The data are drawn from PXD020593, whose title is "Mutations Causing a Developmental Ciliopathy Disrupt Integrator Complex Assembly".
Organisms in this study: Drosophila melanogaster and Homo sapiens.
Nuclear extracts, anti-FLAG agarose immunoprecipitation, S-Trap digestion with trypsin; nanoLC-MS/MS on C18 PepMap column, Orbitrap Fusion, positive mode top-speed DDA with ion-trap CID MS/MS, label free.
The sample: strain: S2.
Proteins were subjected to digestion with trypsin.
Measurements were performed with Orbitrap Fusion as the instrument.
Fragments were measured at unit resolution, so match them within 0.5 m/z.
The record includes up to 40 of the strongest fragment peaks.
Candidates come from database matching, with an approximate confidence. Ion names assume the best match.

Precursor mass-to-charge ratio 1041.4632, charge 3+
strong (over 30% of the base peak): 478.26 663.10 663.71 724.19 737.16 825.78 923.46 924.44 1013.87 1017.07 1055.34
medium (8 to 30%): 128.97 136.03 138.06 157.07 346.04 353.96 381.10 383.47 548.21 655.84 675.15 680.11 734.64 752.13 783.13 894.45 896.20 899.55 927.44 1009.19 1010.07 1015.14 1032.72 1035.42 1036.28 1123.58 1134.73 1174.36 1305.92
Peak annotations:
y3	381.10
y4	478.26
b10 2+ or a5	548.21
b12 2+	663.10
b13 2+	737.16
y16 2+	825.78
y17 2+	899.55
y9	923.46
y11	1123.58
Hits:
* STHLHESSTDDDFPSLDDSLGDATTPPHK (strong)
Modifications: none
Formula: C131H196N36O53
Precursor mass error: -2.3 ppm
Cleavages seen: 6 of 28
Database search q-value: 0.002
Measured neutral mass: 3121.368 Da
Order not fixed by the main ion series: S1-D12, P14-D18, S19-L20, G21-T25, P27-K29